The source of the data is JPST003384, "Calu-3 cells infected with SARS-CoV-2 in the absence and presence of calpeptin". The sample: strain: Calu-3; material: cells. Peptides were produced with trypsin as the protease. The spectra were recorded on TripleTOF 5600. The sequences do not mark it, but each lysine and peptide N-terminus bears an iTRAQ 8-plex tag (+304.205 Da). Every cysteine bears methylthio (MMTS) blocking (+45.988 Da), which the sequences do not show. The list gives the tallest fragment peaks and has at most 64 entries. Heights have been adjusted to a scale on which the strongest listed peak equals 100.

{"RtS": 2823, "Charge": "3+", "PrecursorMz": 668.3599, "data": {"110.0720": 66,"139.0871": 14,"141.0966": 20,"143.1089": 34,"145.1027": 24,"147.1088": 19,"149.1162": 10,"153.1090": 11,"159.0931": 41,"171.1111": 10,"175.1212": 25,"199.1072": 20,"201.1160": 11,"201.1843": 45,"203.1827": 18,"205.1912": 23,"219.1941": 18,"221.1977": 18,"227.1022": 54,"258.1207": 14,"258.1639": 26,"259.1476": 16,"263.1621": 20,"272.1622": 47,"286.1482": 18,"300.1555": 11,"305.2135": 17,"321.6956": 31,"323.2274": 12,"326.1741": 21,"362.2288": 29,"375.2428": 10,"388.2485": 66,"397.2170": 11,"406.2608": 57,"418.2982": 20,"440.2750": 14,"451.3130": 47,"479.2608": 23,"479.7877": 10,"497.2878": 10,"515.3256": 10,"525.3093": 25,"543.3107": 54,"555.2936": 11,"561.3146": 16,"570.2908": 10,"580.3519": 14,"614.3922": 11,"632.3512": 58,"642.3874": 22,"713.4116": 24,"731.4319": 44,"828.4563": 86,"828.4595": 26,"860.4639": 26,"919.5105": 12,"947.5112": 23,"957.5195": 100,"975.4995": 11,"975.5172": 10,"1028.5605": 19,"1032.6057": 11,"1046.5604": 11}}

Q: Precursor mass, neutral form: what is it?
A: Applying (m/z − 1.00728) × 3 yields 2002.058 Da.

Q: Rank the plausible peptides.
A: {"THVADFAPEVAWVTR": 0.99}

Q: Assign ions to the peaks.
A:
  110.07 imm H
  159.09 imm W
  171.11 int. VA
  175.12 y1
  199.11 int. PE-CO
  227.10 int. PE
  263.16 b2-H2O 2+
  272.16 b2 2+
  300.16 int. EVA
  305.21 cleaved tag
  321.70 b3 2+
  326.17 int. PEV
  406.26 b1
  479.26 y8 2+
  515.33 a2
  525.31 b2-H2O
  543.31 b2
  561.31 y4
  614.39 a3
  632.35 y5
  642.39 b3
  713.41 b4
  731.43 y6
  828.46 b5
  860.46 y7
  957.52 y8
  975.52 b6
  1028.56 y9
  1046.56 b7

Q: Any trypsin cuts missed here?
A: No missed cleavages.

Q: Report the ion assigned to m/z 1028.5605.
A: m/z 1028.5605, ion y9, the last 9 residues (APEVAWVTR), charge 1+.

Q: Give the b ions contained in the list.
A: b1, b2, b3, b4, b5, b6 and b7.

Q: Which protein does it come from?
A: Bifunctional glutamate/proline--tRNA ligase (EPRS1, P07814), residues 1092 to 1106.